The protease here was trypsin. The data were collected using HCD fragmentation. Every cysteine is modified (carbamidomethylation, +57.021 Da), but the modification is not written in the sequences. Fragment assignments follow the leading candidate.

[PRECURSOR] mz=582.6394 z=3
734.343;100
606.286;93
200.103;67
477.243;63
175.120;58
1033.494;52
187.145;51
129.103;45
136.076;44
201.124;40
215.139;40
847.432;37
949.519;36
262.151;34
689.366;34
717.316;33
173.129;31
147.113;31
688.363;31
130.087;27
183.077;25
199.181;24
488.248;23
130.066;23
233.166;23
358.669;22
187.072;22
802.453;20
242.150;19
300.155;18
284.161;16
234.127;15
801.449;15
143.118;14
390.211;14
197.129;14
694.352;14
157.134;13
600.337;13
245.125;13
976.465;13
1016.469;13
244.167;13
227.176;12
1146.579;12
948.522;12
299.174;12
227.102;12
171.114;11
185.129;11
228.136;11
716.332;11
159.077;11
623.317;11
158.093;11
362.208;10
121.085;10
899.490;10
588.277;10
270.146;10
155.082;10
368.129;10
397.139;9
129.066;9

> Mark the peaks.
175.120 [y1 +R], 262.151 [y2 +S], 390.211 [y3 +Q], 477.243 [y4 +S], 606.286 [y5 +E], 734.343 [y6 +Q], 847.432 [y7 +L], 976.465 [y8 +E], 1033.494 [y9 +G], 1146.579 [y10 +L], 200.103 [b2 +AQ], 299.174 [b3 +V], 600.337 [b6 +TSL], 899.490 [b9 +LGE], 158.093 [y1-NH3], 245.125 [y2-NH3], 588.277 [y5-H2O], 716.332 [y6-H2O], 717.316 [y6-NH3], 358.669 [y6-H2O++], 1016.469 [y9-NH3], 183.077 [b2-NH3], 143.118 [int(LG-CO)], 159.077 [int(GE-CO)], 171.114 [int(LG)], 173.129 [int(VT-CO)], 187.072 [int(GE)], 199.181 [int(LL-CO)], 201.124 [int(VT)], 227.176 [int(LL)], 228.136 [int(QV)], 242.150 [int(LQ)], 300.155 [int(LGE)]

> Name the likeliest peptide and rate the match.
AQVTSLLGELQESQSR
Confidence in the match: confident, 99%
Other contenders: n/a

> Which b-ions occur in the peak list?
b2, b3, b6 and b9.

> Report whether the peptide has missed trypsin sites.
Zero.

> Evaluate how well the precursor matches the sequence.
Using the theoretical m/z of 582.6391, one obtains an error of +0.5 ppm.